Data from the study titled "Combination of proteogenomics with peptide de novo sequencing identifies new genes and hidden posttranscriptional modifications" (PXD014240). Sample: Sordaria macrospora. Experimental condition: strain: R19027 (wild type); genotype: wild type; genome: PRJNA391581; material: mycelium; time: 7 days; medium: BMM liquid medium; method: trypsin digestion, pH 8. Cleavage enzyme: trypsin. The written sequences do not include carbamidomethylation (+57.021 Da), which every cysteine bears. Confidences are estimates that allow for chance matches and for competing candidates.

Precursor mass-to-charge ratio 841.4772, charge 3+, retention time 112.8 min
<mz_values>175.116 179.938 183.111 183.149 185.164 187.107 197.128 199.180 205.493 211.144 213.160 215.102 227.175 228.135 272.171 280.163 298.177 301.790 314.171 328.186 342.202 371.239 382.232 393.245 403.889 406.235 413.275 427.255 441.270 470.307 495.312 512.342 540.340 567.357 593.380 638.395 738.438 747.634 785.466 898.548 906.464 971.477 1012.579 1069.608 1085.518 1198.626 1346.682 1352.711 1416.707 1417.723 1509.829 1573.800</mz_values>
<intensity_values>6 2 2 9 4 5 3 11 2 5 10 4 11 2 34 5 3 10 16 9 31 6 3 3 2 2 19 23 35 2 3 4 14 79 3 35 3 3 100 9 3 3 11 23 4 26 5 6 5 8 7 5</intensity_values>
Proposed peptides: {"LLDVVPLSLGVAM[+15.9949]EGNIFAPVVPR": "firm, 99%"}
PTMs: oxidation on M13 | Molecular formula: C116H192N28O32S | Calculated monoisotopic mass: 2521.3978 Da | Explained intensity: 83% | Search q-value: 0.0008 | Source protein: non-chaperonin molecular chaperone ATPase (SMACR_04972, A0A8S8ZGD3) | Location: 483-506 | Species: Sordaria macrospora | Neutral mass: 2521.410 Da
Peak identities: 175.12 -> y1+ | 183.15 -> PL-CO internal | 187.11 -> DV-CO internal | 197.13 -> VP internal | 199.18 -> a2+ | 211.14 -> PL internal | 215.10 -> DV internal | 227.18 -> b2+ | 228.14 -> NI internal | 272.17 -> y2+ | 280.16 -> PLS-H2O internal | 298.18 -> PLS internal | 314.17 -> DVV internal | 328.19 -> LDV internal | 342.20 -> b3+ | 371.24 -> y3+ | 413.28 -> a4+ | 427.26 -> LDVV internal | 441.27 -> b4+ | 470.31 -> y4+ | 512.34 -> a5+ | 540.34 -> b5+ | 567.36 -> y5+ | 638.40 -> y6+ | 785.47 -> y7+ | 898.55 -> y8+ | 1012.58 -> y9+ | 1069.61 -> y10+ | 1416.71 -> y13+ | 1417.72 -> y13+ iso1